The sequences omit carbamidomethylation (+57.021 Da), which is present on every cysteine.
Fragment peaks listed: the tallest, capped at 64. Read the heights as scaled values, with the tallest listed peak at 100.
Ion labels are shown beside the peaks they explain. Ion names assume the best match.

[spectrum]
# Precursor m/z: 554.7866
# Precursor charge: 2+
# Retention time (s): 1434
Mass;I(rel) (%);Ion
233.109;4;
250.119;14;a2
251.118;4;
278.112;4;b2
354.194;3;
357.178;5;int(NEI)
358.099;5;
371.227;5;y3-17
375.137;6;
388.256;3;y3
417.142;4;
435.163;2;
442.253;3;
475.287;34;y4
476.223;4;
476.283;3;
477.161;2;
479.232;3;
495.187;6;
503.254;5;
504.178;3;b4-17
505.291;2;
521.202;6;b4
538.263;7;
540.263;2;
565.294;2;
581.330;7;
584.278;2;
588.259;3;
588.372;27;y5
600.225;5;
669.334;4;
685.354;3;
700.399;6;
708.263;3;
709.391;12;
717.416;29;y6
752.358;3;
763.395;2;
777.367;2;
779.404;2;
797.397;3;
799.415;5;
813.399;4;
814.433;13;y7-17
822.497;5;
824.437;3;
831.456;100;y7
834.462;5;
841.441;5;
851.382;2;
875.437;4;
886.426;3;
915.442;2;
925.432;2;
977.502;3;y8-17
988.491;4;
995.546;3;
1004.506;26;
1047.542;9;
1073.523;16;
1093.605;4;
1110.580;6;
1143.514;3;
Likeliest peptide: NYNEISQLK (0.99)
Precursor mass error: +2.4 ppm
Bonds covered: 5 of 8
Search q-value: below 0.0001
From protein: Outer membrane receptor proteins, mostly Fe transport (SAMN05444388_101457, A0A1M5GKQ4)
Protein positions: 201-209
Organism: Flavobacterium johnsoniae
Measured neutral mass: 1107.559 Da
Residues the ladder does not order: N1-Y2, Q7-K9

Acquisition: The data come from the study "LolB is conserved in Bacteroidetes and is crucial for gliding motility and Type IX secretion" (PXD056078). The specimen is from Flavobacterium johnsoniae. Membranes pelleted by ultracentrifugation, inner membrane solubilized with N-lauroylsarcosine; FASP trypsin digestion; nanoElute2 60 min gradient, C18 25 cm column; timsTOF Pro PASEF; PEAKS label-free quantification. Cleaved with trypsin. Analysis was carried out on timsTOF Pro.